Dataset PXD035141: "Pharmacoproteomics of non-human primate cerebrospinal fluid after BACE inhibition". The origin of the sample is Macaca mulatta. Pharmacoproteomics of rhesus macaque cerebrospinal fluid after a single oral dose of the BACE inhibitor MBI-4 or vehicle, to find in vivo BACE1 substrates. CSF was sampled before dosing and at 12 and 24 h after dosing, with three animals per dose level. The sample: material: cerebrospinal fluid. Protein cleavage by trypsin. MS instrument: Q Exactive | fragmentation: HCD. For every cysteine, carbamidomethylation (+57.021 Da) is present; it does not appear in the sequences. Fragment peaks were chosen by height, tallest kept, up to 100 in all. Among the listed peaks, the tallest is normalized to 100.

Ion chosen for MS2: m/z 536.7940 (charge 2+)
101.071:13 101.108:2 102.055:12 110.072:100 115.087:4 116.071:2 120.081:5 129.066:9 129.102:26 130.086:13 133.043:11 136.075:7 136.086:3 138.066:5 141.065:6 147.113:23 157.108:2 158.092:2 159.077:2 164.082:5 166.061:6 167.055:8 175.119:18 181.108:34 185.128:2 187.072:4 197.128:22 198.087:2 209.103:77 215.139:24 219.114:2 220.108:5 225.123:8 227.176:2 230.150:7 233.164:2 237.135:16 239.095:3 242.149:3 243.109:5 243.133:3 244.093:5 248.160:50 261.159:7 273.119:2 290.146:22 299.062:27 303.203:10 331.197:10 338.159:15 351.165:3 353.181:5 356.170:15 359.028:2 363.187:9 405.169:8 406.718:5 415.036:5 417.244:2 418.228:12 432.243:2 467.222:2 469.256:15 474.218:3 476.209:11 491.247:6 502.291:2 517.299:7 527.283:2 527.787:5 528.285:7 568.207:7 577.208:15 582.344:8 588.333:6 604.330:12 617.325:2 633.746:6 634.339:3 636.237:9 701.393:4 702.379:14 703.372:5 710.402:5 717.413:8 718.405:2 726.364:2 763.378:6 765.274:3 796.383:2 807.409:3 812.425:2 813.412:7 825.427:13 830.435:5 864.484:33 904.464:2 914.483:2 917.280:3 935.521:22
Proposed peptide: HAFILQDTK - almost certain
Modifications: none
Calculated monoisotopic mass: 1071.5713 Da
Precursor error: +2.0 ppm
Share of listed intensity explained: 55%
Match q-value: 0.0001
Measured neutral mass: 1071.573 Da
Order taken from the database: none
Matched peaks: y1 147.113 | y2 248.160 | y3 363.187 | y4 491.247 | y5 604.330 | y6 717.413 | y7 864.484 | y8 935.521 | b2 209.103 | b3 356.170 | b4 469.256 | b5 582.344 | b6 710.402 | b7 825.427 | y1-H2O 129.102 | y1-NH3 130.086 | y2-H2O 230.150 | y4-NH3 474.218 | b3-H2O 338.159 | b7-H2O 807.409 | a2 181.108 | parent-H2O++ 527.787 | parent-NH3++ 528.285 | AF internal 219.114 | IL internal 227.176 | FI-CO internal 233.164 | LQ internal 242.149 | FI internal 261.159 | imm Q 101.071 | imm K 101.108 | imm H 110.072 | imm F 120.081
Probable co-eluting peptide: ADGSAVNAGVETTTPSK, 3+, precursor 535.60. Ions: b2 187.072 | b3 244.093 | y3 331.197 | y4 432.243 | y6 634.339 | y7 763.378